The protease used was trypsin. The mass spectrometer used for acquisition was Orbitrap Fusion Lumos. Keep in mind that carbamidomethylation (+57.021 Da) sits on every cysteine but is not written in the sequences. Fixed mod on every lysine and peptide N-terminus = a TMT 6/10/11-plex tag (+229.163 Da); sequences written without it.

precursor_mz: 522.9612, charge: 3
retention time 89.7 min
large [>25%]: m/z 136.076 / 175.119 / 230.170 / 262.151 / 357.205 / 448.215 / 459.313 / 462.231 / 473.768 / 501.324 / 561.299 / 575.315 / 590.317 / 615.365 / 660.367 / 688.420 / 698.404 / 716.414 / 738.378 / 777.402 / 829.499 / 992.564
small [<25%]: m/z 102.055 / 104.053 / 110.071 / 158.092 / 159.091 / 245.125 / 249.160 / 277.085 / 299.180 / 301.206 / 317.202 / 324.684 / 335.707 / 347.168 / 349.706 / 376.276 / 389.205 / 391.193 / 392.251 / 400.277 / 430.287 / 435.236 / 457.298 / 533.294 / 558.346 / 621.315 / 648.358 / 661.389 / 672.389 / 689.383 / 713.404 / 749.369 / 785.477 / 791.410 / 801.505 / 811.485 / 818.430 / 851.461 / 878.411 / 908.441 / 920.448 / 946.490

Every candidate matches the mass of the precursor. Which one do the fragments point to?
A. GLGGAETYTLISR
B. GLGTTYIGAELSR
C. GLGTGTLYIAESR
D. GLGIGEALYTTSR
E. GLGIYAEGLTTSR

Which one? C, GLGTGTLYIAESR. For the b and y ions, the match counts are 4 for A, 7 for B, 14 for C, 4 for D and 4 for E.

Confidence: confident, 99%
Assigned peaks:
462.231,y4
716.414,b6
575.315,y5
738.378,y6
829.499,b7
136.076,imm(Y)
698.404,b6-H2O
262.151,y2
175.119,y1
615.365,b5
688.420,a6
992.564,b8
230.170,cleaved tag
457.298,b3
558.346,b4
851.461,y7
811.485,b7-H2O
391.193,y3
245.125,y2-NH3
801.505,a7
400.277,b2
158.092,y1-NH3
102.055,imm(E)